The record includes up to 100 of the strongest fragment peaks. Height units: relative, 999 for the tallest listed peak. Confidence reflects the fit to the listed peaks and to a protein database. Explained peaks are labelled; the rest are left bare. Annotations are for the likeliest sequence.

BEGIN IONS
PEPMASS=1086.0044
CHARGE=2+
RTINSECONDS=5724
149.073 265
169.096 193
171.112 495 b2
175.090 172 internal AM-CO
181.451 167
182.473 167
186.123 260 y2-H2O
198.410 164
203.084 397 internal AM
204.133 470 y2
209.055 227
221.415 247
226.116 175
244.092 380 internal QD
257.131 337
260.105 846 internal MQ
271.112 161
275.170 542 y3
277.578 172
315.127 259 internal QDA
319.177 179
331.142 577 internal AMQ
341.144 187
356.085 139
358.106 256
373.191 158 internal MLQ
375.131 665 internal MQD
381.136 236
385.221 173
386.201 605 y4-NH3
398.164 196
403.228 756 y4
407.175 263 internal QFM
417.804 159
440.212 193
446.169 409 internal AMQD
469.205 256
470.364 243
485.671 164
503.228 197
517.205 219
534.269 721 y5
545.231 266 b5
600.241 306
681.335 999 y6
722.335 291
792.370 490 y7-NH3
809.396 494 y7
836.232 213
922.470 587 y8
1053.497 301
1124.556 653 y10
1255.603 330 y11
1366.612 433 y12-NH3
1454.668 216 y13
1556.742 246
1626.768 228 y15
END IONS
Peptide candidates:
1) VAMQDATAQMAMLQFMQAGK (prob. 99%)
Modifications: none
Mass error: -4.6 ppm
Explained intensity: 66%
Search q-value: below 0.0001
Order not shown by the fragments: V1-A2, M3-D5, A6-T7, A8-Q9, A11-M12, G19-K20

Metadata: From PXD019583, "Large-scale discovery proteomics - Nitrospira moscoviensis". The sample material stems from Nitrospira moscoviensis. Conditions of this sample: run type: fraction series; strain: M-1; genome: NZ_CP011801.1; material: cells; medium: NOB mineral salts medium with nitrite; setting: membrane bioreactor, steady state; extract: soluble protein fraction, high pH reversed-phase fractionated; fraction: high pH fraction 8. Protein cleavage by trypsin. Mass spectrometer: Q Exactive.